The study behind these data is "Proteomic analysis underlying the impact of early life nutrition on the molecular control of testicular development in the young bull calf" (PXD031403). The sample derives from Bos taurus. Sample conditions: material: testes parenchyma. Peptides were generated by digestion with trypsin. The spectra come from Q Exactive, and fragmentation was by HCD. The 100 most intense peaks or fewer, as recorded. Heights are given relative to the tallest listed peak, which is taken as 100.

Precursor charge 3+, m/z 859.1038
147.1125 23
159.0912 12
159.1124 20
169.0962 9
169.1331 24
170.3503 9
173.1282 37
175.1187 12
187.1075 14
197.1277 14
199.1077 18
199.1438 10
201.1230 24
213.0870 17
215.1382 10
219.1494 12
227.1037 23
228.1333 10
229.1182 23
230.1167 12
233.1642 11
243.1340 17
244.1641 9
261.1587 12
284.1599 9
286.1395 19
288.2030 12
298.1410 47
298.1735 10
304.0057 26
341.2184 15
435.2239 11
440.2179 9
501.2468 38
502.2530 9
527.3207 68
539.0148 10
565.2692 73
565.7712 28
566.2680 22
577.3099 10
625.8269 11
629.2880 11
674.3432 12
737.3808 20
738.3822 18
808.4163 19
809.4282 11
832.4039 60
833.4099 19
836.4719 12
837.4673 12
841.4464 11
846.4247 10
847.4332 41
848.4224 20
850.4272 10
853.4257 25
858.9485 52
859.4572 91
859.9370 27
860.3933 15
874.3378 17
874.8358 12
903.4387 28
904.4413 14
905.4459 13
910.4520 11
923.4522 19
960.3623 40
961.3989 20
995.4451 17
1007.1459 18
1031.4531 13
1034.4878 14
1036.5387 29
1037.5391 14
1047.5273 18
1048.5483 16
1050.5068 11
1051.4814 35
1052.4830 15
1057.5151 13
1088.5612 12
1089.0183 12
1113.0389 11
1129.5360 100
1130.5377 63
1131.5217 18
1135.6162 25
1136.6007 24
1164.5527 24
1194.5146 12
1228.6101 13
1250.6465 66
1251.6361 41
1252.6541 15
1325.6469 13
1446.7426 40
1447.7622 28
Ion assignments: 147.11 = y1; 501.25 = y4; 832.40 = y7; 903.44 = y8; 1129.54 = y10; 565.27 = y10(2+); 1228.61 = y11; 1325.65 = y12; 1088.56 = y20(2+); 923.45 = b10; 1036.54 = b11; 1135.62 = b12; 1250.65 = b13; 625.83 = b13(2+); 674.34 = b14(2+); 1446.74 = b15; 853.43 = precursor-NH3(3+); 298.14 = int(PEA); 629.29 = int(PEAPFS); 502.25 = y4+i; 565.77 = y10(2+)+i; 566.27 = y10(2+)+2i; 833.41 = y7+i; 904.44 = y8+i; 905.45 = y8+2i; 1037.54 = b11+i; 1130.54 = y10+i
Proposed peptides:
1. AALSGEHGSLLVDPVPEAPFSPPC[Carbamidomethyl]K (fairly confident)
Calculated mass: 2574.2788 Da | Mass error: +4.2 ppm | Matched intensity: 37% | Bonds covered: 11 of 24 | Observed mass: 2574.290 Da | Order not fixed by the main ion series: A1-G5, E6-L10, P16-E17, P19-S21, P22-C24